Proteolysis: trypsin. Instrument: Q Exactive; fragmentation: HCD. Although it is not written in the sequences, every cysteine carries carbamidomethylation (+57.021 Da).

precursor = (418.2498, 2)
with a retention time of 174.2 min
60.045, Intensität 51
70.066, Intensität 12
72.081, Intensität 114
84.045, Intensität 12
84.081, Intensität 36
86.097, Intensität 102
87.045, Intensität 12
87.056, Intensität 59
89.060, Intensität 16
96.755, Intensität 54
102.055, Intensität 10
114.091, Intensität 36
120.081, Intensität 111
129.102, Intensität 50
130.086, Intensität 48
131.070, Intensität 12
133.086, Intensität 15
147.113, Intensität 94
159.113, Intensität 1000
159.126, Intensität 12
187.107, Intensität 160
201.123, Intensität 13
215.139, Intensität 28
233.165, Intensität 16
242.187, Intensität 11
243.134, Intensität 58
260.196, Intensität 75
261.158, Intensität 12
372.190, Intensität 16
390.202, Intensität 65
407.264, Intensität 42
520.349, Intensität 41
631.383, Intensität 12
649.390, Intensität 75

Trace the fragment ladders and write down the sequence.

The precursor sits at m/z 418.2498 with charge 2+, so the neutral mass is 834.485 Da.

y ions read from the C-terminal end; the starting point is water plus a proton (19.018):
y1 147.113: +128.095 = K
y2 260.196: +113.083 = L/I
y3 407.264: +147.068 = F
y4 520.349: +113.085 = L/I
y5 649.390: +129.041 = E
Taking the last y ion from MH+ leaves 186.10 = maybe S + V; order not shown

Reading, N- to C-terminus: [gap 186.10]ELFLK (unresolved stretches are given as masses). I and L are not distinguished.

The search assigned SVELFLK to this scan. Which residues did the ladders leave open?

SV accounts for the 186.10 gap (calc. 186.100).
Whole peptide: calculated 834.485 Da, measured 834.485.

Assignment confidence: 99%
Ion assignments:
147.113,y1
260.196,y2
407.264,y3
520.349,y4
649.390,y5
187.107,b2
129.102,y1-H2O
130.086,y1-NH3
242.187,y2-H2O
631.383,y5-H2O
60.045,a1
159.113,a2
215.139,int. EL-CO
233.165,int. LF-CO
243.134,int. EL
261.158,int. LF
372.190,int. ELF-H2O
390.202,int. ELF
72.081,immonium V
84.045,immonium E-H2O
84.081,immonium K-NH3
86.097,immonium L/I
102.055,immonium E
120.081,immonium F